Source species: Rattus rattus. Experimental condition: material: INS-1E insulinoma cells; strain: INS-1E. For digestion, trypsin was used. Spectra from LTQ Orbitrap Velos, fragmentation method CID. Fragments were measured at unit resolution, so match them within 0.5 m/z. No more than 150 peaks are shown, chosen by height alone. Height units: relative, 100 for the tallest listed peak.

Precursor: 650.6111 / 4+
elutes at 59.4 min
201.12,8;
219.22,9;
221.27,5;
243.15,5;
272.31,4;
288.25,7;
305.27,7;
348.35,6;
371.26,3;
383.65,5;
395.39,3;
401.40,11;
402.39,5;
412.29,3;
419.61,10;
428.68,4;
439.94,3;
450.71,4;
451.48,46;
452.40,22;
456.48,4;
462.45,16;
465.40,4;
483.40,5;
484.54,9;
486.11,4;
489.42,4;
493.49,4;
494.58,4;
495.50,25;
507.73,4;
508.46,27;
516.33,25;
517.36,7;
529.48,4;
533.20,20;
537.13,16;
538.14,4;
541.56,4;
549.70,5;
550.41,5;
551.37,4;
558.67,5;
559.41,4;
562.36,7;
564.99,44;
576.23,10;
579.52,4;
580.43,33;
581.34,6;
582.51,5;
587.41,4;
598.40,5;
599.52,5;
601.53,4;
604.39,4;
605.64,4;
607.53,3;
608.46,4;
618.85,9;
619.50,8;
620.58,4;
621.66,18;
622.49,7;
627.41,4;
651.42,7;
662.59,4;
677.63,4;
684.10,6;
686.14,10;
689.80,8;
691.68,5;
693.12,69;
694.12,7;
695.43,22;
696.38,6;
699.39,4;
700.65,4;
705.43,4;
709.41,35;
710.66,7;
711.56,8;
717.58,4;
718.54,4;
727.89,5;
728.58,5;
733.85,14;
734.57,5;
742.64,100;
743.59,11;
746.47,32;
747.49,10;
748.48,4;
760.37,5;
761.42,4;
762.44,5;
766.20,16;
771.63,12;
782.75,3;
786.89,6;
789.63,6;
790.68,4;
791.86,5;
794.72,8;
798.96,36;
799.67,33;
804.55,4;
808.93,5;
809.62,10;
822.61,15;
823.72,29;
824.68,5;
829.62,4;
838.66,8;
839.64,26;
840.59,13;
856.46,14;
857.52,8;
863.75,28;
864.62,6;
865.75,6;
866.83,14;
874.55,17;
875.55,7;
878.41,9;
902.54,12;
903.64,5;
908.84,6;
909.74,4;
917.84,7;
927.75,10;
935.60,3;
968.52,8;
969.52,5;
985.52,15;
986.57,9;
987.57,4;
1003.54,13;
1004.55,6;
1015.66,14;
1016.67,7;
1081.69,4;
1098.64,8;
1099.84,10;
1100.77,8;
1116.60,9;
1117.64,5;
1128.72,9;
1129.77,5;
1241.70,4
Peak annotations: 288.25 = y2 | 401.40 = y3 | 516.33 = y4 | 746.47 = y6 | 874.55 = y7 | 1003.54 = y8 | 1116.60 = y9 | 580.43 = b2 | 695.43 = b3 | 693.12 = b7++ | 742.64 = b8++ | 798.96 = b9++ | 863.75 = b10++ | 927.75 = b11++ | 627.41 = y5-H2O | 985.52 = y8-H2O | 562.36 = b2-H2O | 517.36 = y4 M+1 | 581.34 = b2 M+1 | 696.38 = b3 M+1 | 747.49 = y6 M+1 | 875.55 = y7 M+1 | 986.57 = y8-H2O M+1 | 1004.55 = y8 M+1 | 1117.64 = y9 M+1
Candidates, best first:
- [iTRAQ8plex]-FQDAGK[iTRAQ8plex]EVIEQTEDIIR (99%)
Mods: an iTRAQ 8-plex tag on the N-terminus and an iTRAQ 8-plex tag on K6
Chemical formula: C100[13C]14H187N29[15N]2O37
Error: +1.5 ppm
Share of listed intensity explained: 32%
Bond coverage: 10 of 16
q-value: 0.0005
Precursor neutral mass: 2598.415 Da